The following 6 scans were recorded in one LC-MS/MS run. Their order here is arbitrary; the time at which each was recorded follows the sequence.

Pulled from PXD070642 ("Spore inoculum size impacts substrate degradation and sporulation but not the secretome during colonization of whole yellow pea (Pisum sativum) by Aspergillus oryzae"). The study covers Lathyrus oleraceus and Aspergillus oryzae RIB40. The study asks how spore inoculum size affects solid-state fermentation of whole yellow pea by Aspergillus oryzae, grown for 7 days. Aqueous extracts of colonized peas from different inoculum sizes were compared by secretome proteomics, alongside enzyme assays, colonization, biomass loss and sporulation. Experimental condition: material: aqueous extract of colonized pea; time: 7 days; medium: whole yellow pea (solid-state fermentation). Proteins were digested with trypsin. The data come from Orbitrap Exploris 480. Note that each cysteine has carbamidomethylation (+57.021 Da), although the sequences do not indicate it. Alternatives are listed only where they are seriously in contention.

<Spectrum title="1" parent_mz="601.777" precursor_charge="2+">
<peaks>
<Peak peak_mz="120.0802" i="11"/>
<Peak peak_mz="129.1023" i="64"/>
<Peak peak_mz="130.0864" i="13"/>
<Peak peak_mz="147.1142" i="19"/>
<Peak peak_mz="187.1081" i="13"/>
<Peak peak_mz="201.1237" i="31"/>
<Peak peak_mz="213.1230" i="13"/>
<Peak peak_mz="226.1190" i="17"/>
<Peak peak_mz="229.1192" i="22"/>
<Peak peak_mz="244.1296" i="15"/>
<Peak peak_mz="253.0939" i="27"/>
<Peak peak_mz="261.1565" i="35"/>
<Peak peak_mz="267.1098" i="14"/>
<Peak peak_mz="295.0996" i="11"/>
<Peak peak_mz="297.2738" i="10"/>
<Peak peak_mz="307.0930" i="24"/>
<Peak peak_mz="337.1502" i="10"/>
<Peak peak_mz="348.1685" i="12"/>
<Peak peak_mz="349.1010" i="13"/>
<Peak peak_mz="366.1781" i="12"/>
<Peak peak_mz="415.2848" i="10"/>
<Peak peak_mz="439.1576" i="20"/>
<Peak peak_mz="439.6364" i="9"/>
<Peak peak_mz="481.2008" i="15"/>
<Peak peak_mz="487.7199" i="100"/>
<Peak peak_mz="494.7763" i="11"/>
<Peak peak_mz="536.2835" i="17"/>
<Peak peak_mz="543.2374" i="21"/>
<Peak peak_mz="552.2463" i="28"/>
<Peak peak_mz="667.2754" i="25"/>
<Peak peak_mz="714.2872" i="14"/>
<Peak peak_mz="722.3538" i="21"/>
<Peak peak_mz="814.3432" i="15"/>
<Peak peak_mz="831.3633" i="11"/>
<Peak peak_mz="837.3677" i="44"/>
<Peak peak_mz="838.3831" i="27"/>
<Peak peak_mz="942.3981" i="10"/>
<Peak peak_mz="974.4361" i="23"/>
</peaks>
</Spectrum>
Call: VEHDADFQNK
Confidence in the match: 0.99
Also possible: none in contention
Explained peaks: 487.7199 = y8++ | 129.1023 = y1-H2O | 837.3677 = y7 | 261.1565 = y2 | 201.1237 = a2 | 552.2463 = b5 | 253.0939 = int HD | 667.2754 = b6 | 974.4361 = y8 | 229.1192 = b2 | 543.2374 = y9-H2O++ | 722.3538 = y6 | 439.1576 = int HDAD | 147.1142 = y1 | 536.2835 = y4 | 244.1296 = y2-NH3 | 481.2008 = b4 | 814.3432 = b7 | 267.1098 = int EH | 130.0864 = y1-NH3 | 366.1781 = b3 | 348.1685 = b3-H2O | 120.0802 = imm(F) | 942.3981 = b8
Retention time: 20.9 min

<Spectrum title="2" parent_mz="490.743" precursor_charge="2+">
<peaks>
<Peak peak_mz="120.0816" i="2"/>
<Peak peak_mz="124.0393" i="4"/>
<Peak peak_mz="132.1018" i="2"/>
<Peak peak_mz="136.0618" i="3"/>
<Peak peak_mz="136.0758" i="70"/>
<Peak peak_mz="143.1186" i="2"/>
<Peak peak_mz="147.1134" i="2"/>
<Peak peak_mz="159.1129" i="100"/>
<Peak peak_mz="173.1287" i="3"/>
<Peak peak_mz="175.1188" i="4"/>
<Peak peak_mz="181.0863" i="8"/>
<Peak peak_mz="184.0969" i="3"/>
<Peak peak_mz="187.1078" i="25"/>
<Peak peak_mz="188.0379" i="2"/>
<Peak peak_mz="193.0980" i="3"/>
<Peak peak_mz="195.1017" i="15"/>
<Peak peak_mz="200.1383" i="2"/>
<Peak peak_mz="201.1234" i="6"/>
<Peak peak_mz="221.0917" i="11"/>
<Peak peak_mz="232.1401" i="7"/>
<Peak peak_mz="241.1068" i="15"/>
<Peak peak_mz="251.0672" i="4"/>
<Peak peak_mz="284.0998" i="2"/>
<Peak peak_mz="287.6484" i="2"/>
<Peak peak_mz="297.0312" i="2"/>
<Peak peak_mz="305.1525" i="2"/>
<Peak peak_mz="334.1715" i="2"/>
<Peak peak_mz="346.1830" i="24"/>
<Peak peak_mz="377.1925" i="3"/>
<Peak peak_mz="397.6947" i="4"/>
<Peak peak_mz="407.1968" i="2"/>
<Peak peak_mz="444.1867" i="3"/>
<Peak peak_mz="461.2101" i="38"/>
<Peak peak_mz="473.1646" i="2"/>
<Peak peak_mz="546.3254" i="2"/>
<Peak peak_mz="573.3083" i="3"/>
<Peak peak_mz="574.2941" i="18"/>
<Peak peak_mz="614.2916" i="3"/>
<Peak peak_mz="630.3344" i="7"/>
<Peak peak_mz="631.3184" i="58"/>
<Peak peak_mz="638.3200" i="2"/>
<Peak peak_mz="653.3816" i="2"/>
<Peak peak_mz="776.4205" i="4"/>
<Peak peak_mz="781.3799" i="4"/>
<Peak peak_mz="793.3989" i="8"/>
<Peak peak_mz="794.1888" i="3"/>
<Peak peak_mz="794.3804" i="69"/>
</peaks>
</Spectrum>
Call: SVYGIN[Deamidated]NGR
Confidence in the match: 0.95
Also possible: SVYGINN[Deamidated]GR, probability 0.05
Too few site-determining ions to place the modification firmly.
Explained peaks (first sequence): 159.1129 = a2 | 136.0758 = imm(Y) | 794.3804 = y7 | 631.3184 = y6 | 461.2101 = y4 | 187.1078 = b2 | 346.1830 = y3 | 574.2941 = y5 | 221.0917 = int YG | 232.1401 = y2 | 397.6947 = y7++ | 175.1188 = y1 | 444.1867 = y4-NH3 | 193.0980 = int YG-CO | 614.2916 = y6-NH3 | 287.6484 = y5++ | 407.1968 = b4
Retention time: 31.9 min

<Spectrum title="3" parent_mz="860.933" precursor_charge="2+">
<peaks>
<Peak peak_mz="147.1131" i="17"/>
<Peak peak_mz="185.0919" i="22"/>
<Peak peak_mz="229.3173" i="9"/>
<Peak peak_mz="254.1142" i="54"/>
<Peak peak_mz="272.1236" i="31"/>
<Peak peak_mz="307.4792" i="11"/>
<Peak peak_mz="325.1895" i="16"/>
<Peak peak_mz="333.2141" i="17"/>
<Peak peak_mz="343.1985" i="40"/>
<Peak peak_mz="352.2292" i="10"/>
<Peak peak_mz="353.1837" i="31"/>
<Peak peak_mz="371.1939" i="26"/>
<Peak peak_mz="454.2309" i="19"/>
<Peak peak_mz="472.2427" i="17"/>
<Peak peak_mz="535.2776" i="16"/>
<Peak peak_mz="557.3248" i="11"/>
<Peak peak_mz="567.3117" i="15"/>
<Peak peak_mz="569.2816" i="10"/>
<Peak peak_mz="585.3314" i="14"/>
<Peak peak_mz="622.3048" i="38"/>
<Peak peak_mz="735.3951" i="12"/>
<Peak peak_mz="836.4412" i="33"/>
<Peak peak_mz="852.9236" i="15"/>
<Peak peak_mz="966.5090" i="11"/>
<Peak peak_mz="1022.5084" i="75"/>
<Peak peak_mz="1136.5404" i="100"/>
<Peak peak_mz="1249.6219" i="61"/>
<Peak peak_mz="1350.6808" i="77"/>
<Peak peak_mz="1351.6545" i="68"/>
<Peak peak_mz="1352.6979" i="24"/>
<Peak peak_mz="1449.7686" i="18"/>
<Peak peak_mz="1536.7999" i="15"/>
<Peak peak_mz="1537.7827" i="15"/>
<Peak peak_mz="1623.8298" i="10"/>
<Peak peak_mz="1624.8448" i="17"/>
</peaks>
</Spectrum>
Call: PSSVTLNGETLSSDSVK
Confidence in the match: 0.99
Also possible: none in contention
Explained peaks: 1136.5404 = y11 | 1350.6808 = y13 | 1022.5084 = y10 | 1249.6219 = y12 | 254.1142 = b3-H2O | 343.1985 = a4 | 622.3048 = y6 | 836.4412 = y8 | 272.1236 = b3 | 353.1837 = b4-H2O | 371.1939 = b4 | 185.0919 = b2 | 454.2309 = b5-H2O | 1449.7686 = y14 | 147.1131 = y1 | 472.2427 = b5 | 333.2141 = y3 | 1624.8448 = y16 M+1 | 535.2776 = y5 | 567.3117 = b6-H2O | 1536.7999 = y15 | 585.3314 = b6 | 735.3951 = y7 | 1623.8298 = y16
Retention time: 43.8 min

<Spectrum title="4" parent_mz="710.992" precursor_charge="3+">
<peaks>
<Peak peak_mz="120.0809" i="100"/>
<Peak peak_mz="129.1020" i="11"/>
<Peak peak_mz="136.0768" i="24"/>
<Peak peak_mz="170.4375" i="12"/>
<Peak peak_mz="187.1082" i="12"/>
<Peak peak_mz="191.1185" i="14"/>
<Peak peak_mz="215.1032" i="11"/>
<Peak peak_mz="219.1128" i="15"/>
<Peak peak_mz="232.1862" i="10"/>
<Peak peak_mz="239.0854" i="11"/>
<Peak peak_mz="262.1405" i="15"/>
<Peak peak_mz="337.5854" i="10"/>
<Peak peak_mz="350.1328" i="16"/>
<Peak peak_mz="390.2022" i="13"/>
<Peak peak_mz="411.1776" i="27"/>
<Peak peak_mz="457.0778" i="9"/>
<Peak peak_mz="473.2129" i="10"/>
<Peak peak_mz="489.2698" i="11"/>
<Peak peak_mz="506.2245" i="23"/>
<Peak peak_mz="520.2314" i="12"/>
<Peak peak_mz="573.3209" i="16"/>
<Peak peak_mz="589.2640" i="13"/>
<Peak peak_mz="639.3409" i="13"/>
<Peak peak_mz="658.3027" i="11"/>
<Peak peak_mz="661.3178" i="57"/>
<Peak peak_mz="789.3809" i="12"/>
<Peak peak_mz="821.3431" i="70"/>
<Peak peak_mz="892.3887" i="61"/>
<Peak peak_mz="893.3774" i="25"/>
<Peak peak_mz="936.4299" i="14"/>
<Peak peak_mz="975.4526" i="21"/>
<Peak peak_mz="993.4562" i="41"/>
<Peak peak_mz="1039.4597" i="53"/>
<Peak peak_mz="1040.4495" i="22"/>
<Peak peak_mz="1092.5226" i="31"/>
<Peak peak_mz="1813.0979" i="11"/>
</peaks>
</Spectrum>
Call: PGTSYTSLEGVFACGDVQDK
Confidence in the match: 0.99
Also possible: none in contention
Explained peaks: 120.0809 = imm(F) | 821.3431 = y7 | 892.3887 = y8 | 661.3178 = y6 | 1039.4597 = y9 | 993.4562 = b10 | 1092.5226 = b11 | 411.1776 = y7++ | 136.0768 = imm(Y) | 506.2245 = b5 | 975.4526 = b10-H2O | 262.1405 = y2 | 219.1128 = int FA | 191.1185 = int FA-CO | 936.4299 = b9 | 390.2022 = y3 | 589.2640 = b6-H2O | 789.3809 = b8-H2O | 187.1082 = int DV-CO | 520.2314 = y9++ | 489.2698 = y4 | 129.1020 = y1-H2O | 215.1032 = int DV
Retention time: 63.7 min

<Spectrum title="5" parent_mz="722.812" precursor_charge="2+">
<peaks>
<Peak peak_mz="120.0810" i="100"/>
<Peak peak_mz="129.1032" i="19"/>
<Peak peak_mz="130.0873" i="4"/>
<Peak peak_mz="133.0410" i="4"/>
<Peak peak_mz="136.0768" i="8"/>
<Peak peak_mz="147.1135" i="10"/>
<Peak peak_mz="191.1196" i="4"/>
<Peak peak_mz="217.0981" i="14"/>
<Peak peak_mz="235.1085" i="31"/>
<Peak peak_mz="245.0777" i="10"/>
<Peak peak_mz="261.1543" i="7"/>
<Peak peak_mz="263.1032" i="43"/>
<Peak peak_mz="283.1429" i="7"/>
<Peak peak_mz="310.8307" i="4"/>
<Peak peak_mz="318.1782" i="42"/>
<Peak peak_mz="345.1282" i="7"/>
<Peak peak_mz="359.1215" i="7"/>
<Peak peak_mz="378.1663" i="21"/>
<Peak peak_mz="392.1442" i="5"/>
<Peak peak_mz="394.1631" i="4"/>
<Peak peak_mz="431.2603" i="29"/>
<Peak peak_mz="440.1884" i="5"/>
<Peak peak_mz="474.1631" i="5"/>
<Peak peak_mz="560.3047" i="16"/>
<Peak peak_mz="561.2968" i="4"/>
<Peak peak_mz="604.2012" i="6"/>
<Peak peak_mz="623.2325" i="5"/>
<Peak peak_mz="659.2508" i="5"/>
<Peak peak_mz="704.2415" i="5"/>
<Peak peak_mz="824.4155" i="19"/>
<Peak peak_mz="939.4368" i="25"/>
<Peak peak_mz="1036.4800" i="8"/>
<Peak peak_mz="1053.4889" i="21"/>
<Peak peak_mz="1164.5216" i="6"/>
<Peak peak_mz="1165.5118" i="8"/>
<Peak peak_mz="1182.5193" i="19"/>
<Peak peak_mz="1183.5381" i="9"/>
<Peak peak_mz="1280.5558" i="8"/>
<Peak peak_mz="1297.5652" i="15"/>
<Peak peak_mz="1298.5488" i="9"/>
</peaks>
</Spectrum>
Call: FDENDTYEIGNK
Confidence in the match: 0.99
Also possible: none in contention
Explained peaks: 120.0810 = imm(F) | 263.1032 = b2 | 318.1782 = y3 | 235.1085 = a2 | 431.2603 = y4 | 939.4368 = y8 | 1053.4889 = y9 | 129.1032 = y1-H2O | 824.4155 = y7 | 1182.5193 = y10 | 560.3047 = y5 | 1297.5652 = y11 | 245.0777 = int DE | 147.1135 = y1 | 136.0768 = imm(Y) | 1165.5118 = y10-NH3 | 261.1543 = y2 | 359.1215 = int DEN | 1164.5216 = y10-H2O | 392.1442 = b3 | 704.2415 = b6-H2O | 130.0873 = y1-NH3 | 394.1631 = int TYE
Retention time: 37.2 min

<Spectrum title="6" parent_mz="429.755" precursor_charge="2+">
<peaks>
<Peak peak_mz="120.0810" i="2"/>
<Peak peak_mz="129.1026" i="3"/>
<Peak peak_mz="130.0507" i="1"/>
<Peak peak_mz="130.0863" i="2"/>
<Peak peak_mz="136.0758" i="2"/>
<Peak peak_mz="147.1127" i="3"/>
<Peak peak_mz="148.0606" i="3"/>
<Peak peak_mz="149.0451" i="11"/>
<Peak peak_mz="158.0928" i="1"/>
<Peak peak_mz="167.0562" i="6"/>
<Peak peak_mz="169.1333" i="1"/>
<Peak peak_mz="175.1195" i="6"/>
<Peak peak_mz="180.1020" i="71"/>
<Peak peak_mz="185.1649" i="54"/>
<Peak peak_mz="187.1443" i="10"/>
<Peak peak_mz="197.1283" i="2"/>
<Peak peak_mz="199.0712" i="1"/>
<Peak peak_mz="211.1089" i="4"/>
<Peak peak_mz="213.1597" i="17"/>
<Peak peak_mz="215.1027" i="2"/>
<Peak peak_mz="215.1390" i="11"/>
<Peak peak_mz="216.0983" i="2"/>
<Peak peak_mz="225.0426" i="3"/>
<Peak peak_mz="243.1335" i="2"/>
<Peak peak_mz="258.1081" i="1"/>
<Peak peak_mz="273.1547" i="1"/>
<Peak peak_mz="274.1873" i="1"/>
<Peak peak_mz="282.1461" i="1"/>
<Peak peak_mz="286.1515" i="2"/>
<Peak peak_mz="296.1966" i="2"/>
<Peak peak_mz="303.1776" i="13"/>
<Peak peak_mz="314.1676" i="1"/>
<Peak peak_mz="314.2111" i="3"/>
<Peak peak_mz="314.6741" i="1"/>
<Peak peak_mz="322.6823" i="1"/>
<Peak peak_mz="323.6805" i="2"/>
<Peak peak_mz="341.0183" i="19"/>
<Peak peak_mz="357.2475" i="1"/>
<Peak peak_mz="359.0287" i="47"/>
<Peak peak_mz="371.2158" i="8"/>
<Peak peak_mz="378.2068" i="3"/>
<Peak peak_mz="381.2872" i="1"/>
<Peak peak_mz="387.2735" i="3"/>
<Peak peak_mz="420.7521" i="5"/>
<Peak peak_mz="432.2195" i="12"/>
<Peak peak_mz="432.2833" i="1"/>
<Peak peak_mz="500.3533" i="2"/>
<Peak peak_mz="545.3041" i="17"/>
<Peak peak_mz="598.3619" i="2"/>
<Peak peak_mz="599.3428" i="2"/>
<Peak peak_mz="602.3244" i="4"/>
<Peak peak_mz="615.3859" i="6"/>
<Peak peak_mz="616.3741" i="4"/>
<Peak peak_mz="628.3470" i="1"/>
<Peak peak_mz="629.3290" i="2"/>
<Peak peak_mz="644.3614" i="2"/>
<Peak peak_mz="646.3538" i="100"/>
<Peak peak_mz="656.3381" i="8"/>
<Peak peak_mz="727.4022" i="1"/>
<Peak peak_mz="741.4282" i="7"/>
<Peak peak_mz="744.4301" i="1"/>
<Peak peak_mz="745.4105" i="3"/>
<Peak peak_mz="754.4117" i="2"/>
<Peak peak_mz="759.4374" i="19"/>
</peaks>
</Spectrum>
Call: VLTLEQR
Confidence in the match: 0.99
Also possible: none in contention
Explained peaks: 646.3538 = y5 | 185.1649 = a2 | 759.4374 = y6 | 213.1597 = b2 | 545.3041 = y4 | 303.1776 = y2 | 432.2195 = y3 | 215.1390 = int LT | 187.1443 = int LT-CO | 371.2158 = y6-H2O++ | 741.4282 = y6-H2O | 175.1195 = y1 | 420.7521 = prec-H2O++ | 314.2111 = b3 | 243.1335 = int LE | 286.1515 = y2-NH3 | 296.1966 = b3-H2O | 629.3290 = y5-NH3 | 197.1283 = int LT-H2O | 323.6805 = y5++ | 158.0928 = y1-NH3 | 273.1547 = y4++ | 628.3470 = y5-H2O | 314.6741 = y5-H2O++ | 258.1081 = int EQ
Retention time: 33.0 min